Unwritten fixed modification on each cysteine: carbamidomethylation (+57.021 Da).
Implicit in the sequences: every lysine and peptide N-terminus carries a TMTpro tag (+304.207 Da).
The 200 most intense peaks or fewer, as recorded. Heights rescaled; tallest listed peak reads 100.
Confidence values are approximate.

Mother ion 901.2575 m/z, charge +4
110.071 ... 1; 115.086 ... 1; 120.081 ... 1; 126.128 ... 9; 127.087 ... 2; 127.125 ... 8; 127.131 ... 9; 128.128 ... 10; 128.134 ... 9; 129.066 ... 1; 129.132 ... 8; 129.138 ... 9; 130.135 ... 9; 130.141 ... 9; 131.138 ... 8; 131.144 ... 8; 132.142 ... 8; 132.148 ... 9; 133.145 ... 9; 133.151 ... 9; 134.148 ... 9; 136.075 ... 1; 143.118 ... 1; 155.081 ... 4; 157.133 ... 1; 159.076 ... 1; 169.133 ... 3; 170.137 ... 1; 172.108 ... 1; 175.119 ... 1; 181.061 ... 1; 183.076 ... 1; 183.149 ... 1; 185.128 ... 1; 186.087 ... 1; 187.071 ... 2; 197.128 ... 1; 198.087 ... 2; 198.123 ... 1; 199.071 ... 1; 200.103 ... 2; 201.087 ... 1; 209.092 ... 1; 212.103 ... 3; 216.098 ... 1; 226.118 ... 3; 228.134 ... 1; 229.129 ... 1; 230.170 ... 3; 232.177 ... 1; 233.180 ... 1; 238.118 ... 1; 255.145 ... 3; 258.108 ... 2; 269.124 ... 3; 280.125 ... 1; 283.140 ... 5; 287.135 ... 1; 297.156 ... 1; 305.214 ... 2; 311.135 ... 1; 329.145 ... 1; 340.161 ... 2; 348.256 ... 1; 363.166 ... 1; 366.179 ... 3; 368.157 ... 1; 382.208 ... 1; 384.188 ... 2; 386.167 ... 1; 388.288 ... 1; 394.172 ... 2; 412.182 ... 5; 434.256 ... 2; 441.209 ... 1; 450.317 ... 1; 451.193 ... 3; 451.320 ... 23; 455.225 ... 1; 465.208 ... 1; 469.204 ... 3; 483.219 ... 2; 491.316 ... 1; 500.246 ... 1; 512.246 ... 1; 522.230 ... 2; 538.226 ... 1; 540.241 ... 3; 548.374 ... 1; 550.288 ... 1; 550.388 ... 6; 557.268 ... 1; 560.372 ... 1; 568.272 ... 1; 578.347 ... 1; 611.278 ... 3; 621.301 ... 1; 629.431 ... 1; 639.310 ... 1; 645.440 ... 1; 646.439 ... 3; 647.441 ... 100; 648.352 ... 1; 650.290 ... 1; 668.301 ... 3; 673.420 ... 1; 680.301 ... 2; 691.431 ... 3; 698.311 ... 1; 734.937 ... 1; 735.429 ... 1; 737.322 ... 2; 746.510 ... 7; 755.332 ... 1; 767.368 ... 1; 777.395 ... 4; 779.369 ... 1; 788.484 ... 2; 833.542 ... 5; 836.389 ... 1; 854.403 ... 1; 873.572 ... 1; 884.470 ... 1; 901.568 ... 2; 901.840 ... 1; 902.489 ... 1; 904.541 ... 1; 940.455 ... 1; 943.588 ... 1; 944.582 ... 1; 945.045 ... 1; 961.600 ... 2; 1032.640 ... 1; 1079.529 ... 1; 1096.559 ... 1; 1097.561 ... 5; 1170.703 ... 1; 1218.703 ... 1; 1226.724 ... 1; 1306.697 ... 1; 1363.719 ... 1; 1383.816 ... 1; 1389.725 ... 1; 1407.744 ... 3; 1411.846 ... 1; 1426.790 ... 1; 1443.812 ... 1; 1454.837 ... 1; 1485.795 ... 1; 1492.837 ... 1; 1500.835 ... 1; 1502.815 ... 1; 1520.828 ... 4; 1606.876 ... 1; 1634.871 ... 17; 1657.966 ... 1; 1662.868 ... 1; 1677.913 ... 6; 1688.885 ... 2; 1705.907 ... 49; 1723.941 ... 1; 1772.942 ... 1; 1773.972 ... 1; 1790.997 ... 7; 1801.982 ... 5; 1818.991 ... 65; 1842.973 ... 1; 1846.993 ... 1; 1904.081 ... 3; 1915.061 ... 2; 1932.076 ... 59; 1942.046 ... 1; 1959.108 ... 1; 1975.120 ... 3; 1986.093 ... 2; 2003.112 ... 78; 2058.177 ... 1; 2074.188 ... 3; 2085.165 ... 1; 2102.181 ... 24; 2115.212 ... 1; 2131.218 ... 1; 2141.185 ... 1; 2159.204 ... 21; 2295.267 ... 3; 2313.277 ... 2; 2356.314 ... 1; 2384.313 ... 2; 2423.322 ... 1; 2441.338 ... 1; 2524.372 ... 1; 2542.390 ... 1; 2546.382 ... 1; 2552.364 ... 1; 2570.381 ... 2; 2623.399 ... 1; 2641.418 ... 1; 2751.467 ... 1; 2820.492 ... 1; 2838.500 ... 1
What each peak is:
m/z 126.128: reporter
m/z 127.087: int GP-28
m/z 127.125: reporter
m/z 127.131: reporter
m/z 128.128: reporter
m/z 128.134: reporter
m/z 129.066: int GA
m/z 129.132: reporter
m/z 129.138: reporter
m/z 130.135: reporter
m/z 130.141: reporter
m/z 131.138: reporter
m/z 131.144: reporter
m/z 132.142: reporter
m/z 132.148: reporter
m/z 133.145: reporter
m/z 133.151: reporter
m/z 134.148: reporter
m/z 136.075: imm(Y)
m/z 155.081: int GP
m/z 157.133: int AL-28
m/z 159.076: int GE-28
m/z 169.133: int VP-28
m/z 170.137: int VP-28 iso1
m/z 172.108: int AQ-28
m/z 183.076: int EA-18
m/z 185.128: int AL
m/z 186.087: int NA
m/z 187.071: int GE
m/z 197.128: int VP
m/z 198.087: int QS-18
m/z 200.103: int AQ
m/z 201.087: int EA
m/z 212.103: int GPG
m/z 216.098: int QS
m/z 226.118: int PGA
m/z 228.134: int LN
m/z 258.108: int AGE
m/z 269.124: int AQS-18
m/z 283.140: int GPGA
m/z 287.135: int AQS
m/z 305.214: intact tag
m/z 311.135: int EAQ-18
m/z 329.145: int EAQ
m/z 386.167: int GEAQ
m/z 412.182: int PGAGE
m/z 434.256: b1
m/z 451.320: y1
m/z 483.219: int PGAGEA
m/z 550.388: y2
m/z 629.431: y3-18
m/z 647.441: y3
m/z 648.352: b3
m/z 746.510: y4
m/z 777.395: b4
m/z 833.542: y5
m/z 940.455: b5
m/z 943.588: y6-18
m/z 944.582: y6-17
m/z 961.600: y6
m/z 1032.640: y7
m/z 1079.529: b6-17
m/z 1096.559: b6
m/z 1218.703: y9
m/z 1306.697: b8
m/z 1389.725: b9-18
m/z 1407.744: b9
m/z 1426.790: y12-17
m/z 1443.812: y12
m/z 1492.837: a10
m/z 1500.835: y13
m/z 1502.815: b10-18
m/z 1520.828: b10
m/z 1606.876: a11
m/z 1634.871: b11
m/z 1677.913: a12
m/z 1688.885: b12-17
m/z 1705.907: b12
m/z 1790.997: a13
m/z 1818.991: b13
m/z 1904.081: a14
m/z 1915.061: b14-17
m/z 1932.076: b14
m/z 1975.120: a15
m/z 1986.093: b15-17
m/z 2003.112: b15
m/z 2074.188: a16
m/z 2085.165: b16-17
m/z 2102.181: b16
m/z 2131.218: a17
m/z 2141.185: b17-18
m/z 2159.204: b17
m/z 2295.267: b19-18
m/z 2313.277: b19
m/z 2356.314: a20
m/z 2384.313: b20
m/z 2423.322: b21-18
m/z 2441.338: b21
m/z 2542.390: a22
m/z 2552.364: b22-18
m/z 2570.381: b22
m/z 2623.399: b23-18
m/z 2641.418: b23
m/z 2751.467: b24-18
m/z 2838.500: b25-18
Leading candidate: EDVEYRPLTLNALLAVGPGAGEAQSVPVK
Chance of being right: 0.99
Formula: C149[13C]14H267N37[15N]4O49
Monoisotopic mass: 3601.0012 Da
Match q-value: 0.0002
Measured neutral mass: 3601.001 Da

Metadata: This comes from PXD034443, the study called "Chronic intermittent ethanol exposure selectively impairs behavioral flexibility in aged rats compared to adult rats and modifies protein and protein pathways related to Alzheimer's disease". Organism(s): Rattus norvegicus. Sample conditions: material: hippocampus; time: young adult (8 weeks old at start); tmt mix: ethanol gavage and water gavage rats; fraction: 5. Digestion was done with trypsin. Instrument of acquisition: Q Exactive HF.